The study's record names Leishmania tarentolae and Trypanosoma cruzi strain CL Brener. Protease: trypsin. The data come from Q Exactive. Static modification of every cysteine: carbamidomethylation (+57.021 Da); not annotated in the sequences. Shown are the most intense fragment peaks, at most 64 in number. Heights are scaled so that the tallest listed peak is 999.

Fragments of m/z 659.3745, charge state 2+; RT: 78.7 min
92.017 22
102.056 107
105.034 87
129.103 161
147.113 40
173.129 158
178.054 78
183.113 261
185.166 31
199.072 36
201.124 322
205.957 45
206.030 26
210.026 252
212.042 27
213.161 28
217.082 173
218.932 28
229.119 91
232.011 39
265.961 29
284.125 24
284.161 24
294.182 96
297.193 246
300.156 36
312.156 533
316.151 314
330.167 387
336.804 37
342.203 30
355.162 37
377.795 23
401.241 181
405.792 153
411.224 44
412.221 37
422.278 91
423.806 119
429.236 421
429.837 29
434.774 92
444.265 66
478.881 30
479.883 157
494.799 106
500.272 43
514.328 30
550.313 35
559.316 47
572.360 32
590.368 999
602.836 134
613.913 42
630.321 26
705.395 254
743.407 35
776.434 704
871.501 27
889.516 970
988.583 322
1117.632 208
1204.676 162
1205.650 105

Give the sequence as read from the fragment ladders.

Precursor m/z 659.3745 at 2+ works out to 1316.734 Da neutral mass.

Start at 19.018 (water plus a proton) and follow the y series from the C-terminus:
y1 147.113: +128.095 = K
y2 294.182: +147.069 = F
y3 422.278: +128.096 = K
y5 590.368: +168.090 = a gap (could be A + P, in either order)
y6 705.395: +115.027 = D
y7 776.434: +71.039 = A
y8 889.516: +113.082 = L/I
y9 988.583: +99.067 = V
y10 1117.632: +129.049 = E
Whole peptide (MH+) minus the last y ion: 200.11 = a gap (could be L/I + S, or T + V, in either order)

With a proton (1.007) as the starting point, the b ladder from the N-terminus reads:
b2 201.124: +200.117 = a gap (could be L/I + S, or T + V, in either order)
b3 330.167: +129.043 = E
b4 429.236: +99.069 = V

These singly charged ions give only part of the sequence: [200.117 Da]EVLAD[168.090 Da]KFK. L is written for L/I.

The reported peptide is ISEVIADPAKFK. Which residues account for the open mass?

- IS: calculated 200.116, observed 200.117
- PA: calculated 168.090, observed 168.090
Calculated mass 1316.734 Da; observed 1316.734 Da.

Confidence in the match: 99%
Peak labels: imm(E) 102.06, y1-H2O+ 129.10, y1+ 147.11, a2+ 173.13, b2-H2O+ 183.11, internal-VI-CO 185.17, internal-SE-H2O 199.07, b2+ 201.12, internal-VI 213.16, internal-SE 217.08, internal-EV 229.12, internal-ADP 284.13, y2+ 294.18, internal-PAK 297.19, internal-IAD 300.16, b3-H2O+ 312.16, internal-SEV 316.15, b3+ 330.17, internal-EVI 342.20, internal-ADPA 355.16, a4+ 401.24, b4-H2O+ 411.22, internal-DPAK 412.22, y3+ 422.28, b4+ 429.24, internal-PAKF 444.27, y9++ 494.80, y10-H2O++ 550.31, y10++ 559.32, y5+ 590.37, y11++ 602.84, y6+ 705.40, y7+ 776.43, y8-H2O+ 871.50, y8+ 889.52, y9+ 988.58, y10+ 1117.63